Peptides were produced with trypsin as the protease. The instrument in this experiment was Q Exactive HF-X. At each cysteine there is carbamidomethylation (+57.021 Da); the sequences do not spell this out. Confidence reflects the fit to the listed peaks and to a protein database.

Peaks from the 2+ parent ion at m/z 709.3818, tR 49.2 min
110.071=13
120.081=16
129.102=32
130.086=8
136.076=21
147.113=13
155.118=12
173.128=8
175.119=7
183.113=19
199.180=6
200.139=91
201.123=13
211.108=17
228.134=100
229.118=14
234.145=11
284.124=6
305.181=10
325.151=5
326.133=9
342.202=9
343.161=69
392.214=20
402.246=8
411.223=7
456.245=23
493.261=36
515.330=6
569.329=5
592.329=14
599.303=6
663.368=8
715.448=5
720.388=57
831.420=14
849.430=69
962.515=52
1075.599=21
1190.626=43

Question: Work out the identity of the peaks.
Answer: 147.113 y1 +K; 234.145 y2 +S; 305.181 y3 +A; 392.214 y4 +S; 493.261 y5 +T; 592.329 y6 +V; 663.368 y7 +A; 720.388 y8 +G; 849.430 y9 +E; 962.515 y10 +L; 1075.599 y11 +L; 1190.626 y12 +D; 228.134 b2 +NL; 343.161 b3 +D; 456.245 b4 +L; 569.329 b5 +L; 129.102 y1-H2O; 130.086 y1-NH3; 831.420 y9-H2O; 211.108 b2-NH3; 325.151 b3-H2O; 326.133 b3-NH3; 200.139 a2; 173.128 int. VT-CO; 183.113 int. VT-H2O; 201.123 int. VT; 229.118 int. LD; 342.202 int. LDL

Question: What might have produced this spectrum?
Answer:
- NLDLLEGAVTSASK - 99%

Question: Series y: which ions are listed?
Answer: y1, y2, y3, y4, y5, y6, y7, y8, y9, y10, y11 and y12.

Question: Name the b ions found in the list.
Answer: b2, b3, b4 and b5.

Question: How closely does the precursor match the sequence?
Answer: Theoretical m/z = 709.3803, thus error = +2.1 ppm.